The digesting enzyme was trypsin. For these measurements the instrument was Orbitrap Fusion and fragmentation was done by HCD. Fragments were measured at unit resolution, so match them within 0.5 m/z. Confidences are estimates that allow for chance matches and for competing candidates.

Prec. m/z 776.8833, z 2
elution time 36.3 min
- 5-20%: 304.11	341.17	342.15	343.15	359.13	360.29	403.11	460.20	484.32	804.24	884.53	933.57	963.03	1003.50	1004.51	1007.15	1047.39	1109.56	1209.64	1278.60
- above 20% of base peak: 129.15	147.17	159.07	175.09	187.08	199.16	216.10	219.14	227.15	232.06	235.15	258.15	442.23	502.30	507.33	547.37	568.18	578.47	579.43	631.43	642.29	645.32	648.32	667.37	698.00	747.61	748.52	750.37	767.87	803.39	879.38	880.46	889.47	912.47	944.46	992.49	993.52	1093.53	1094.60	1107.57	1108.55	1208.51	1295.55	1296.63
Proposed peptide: TGVSN(deam)TLENEFKGR
Probability: 0.99
Not ruled out: none
Mods: deamidation on N5
Chemical formula: C65H105N19O25
Calculated monoisotopic mass: 1551.7529 Da
Error: -0.5 ppm
Intensity explained: 47%
Bond coverage: 11 of 13
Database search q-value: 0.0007
Order taken from the database: T1-G2, N9-E10
Ions assigned:
159.07 b2
175.09 y1
232.06 y2
258.15 b3
342.15 y3-18
360.29 y3
442.23 b5-18
460.20 b5
507.33 y4
547.37 y9(2+)
648.32 y11(2+)
698.00 y12(2+)
750.37 y6
767.87 parent-18(2+)
803.39 b8
879.38 y7
880.46 y7 iso1
992.49 y8
1093.53 y9
1094.60 y9 iso1
1208.51 y10
1209.64 y10 iso1
1278.60 y11-17
1295.55 y11
1296.63 y11 iso1